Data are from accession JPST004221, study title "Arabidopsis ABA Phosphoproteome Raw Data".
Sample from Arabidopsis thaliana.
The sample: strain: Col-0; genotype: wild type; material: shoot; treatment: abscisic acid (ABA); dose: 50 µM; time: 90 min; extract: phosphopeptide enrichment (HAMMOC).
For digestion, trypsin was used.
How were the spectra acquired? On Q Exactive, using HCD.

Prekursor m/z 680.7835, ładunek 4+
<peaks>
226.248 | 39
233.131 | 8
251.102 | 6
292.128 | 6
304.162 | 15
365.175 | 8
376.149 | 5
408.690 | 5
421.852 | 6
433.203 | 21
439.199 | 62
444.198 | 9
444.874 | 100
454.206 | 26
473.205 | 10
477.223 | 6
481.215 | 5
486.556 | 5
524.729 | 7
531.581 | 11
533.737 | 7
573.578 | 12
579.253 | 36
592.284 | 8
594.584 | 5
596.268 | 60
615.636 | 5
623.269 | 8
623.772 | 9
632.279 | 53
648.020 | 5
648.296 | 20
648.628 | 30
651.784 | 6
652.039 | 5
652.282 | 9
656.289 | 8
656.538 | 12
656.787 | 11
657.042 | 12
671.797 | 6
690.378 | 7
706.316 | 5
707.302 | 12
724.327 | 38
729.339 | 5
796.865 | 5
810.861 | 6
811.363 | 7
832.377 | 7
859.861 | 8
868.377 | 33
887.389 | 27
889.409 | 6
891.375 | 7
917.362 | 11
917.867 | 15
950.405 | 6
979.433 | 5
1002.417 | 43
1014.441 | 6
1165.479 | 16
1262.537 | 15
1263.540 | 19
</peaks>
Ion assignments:
- 251.10: int SY
- 292.13: int YQ
- 304.16: y2
- 365.18: b6++
- 376.15: int PYD
- 408.69: b7++
- 433.20: y3
- 444.20: y6++
- 473.21: int PPYD
- 481.22: b8-H2O++
- 524.73: b9-H2O++
- 533.74: b9++
- 592.28: b5
- 596.27: y4
- 632.28: b11-H3PO4++
- 656.29: precursor-H3PO4++++
- 656.54: precursor-H3PO4++++ 13C
- 656.79: precursor-H3PO4++++ 13C2
- 657.04: precursor-H3PO4++++ 13C3
- 706.32: y5-H2O
- 707.30: y5-NH3
- 724.33: y5
- 729.34: b6
- 810.86: b14-H3PO4++
- 811.36: b14-H3PO4++ 13C
- 859.86: b14++
- 868.38: b15-H3PO4++
- 887.39: y6
- 917.36: b15++
- 917.87: b15++ 13C
- 979.43: b8
- 1002.42: y7
- 1165.48: y8
- 1262.54: y9
- 1263.54: b11-H3PO4
What it could be:
1) RANSYHSYSQS(ph)PPYDYQYEER, moderate, 70%
2) RANSYHSYS(ph)QSPPYDYQYEER, very low, 20%
3) RANSYHS(ph)YSQSPPYDYQYEER, very low, 5%
The doubt is over which residue is modified.
Measured neutral mass: 2719.105 Da